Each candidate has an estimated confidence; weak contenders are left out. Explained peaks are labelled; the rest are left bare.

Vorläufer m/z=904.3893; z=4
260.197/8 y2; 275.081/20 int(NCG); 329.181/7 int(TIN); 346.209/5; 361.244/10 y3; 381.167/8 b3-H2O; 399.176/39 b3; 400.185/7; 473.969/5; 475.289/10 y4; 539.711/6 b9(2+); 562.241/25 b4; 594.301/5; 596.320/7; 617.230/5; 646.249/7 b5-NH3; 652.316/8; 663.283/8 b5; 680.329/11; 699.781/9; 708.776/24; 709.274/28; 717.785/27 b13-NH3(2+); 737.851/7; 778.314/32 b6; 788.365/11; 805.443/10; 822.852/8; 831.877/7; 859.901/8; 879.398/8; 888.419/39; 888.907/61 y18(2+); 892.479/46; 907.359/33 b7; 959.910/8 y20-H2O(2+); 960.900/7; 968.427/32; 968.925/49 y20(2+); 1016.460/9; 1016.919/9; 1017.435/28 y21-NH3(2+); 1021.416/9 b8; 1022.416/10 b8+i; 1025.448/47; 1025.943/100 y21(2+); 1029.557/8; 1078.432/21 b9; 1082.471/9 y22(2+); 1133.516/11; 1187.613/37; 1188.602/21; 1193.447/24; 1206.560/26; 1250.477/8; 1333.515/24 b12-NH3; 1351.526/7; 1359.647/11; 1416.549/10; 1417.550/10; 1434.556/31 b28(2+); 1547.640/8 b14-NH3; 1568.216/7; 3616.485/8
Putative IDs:
1) NFHYTDENGNGTTINCGGSTNSNGTHSSNGTNTLK (90%)
Mods: none; Elemental formula: C144H220N48O60S; Monoisotopic mass: 3613.5360 Da; Precursor mass error: -2.2 ppm; Cleavages seen: 15 of 34; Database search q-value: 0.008; Measured neutral mass: 3613.528 Da

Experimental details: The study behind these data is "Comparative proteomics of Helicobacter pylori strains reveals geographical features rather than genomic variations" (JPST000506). Sample conditions: organism: Helicobacter pylori. The proteins had been digested by trypsin.